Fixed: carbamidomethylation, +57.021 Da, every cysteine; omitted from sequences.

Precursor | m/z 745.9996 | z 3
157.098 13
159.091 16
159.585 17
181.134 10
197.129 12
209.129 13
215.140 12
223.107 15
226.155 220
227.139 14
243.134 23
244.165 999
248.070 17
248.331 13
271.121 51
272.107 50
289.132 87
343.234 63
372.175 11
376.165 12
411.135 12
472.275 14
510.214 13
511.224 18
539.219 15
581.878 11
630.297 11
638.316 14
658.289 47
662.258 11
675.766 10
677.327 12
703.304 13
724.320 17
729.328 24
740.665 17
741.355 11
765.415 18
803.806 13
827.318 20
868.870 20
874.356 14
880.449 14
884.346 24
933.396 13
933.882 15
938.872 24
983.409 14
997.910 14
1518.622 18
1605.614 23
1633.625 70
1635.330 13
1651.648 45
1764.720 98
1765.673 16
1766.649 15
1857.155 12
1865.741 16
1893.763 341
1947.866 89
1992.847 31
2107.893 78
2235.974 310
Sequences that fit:
  KCSYTEDAQCIDGTIEVPK, carrying a sodium ion in place of a proton (+21.982 Da) at an undetermined site 90%
Organism: Homo sapiens
Measured neutral mass: 2234.977 Da
What each peak is: 197.129 internal VP, 215.140 internal TI, 226.155 y(2)-H2O, 227.139 y(2)-NH3, 243.134 internal IE, 244.165 y(2), 248.070 internal CS, 271.121 b(2)-H2O, 272.107 b(2)-NH3, 289.132 b(2), 343.234 y(3), 376.165 b(3), 411.135 internal CSY, 472.275 y(4), 703.304 y(18)(3+), 874.356 b(15)-NH3(2+), 880.449 y(8), 884.346 b(7), 938.872 b(16)-NH3(2+), 1633.625 b(14)-H2O, 1651.648 b(14), 1764.720 b(15), 1893.763 b(16), 1947.866 y(17), 1992.847 b(17), 2107.893 y(18)

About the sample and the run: Source organism: Homo sapiens. Experimental condition: material: cerebrospinal fluid. The sample was digested using trypsin. Instrument: Q Exactive. The software merged each recognised isotope cluster into one peak at charge 1.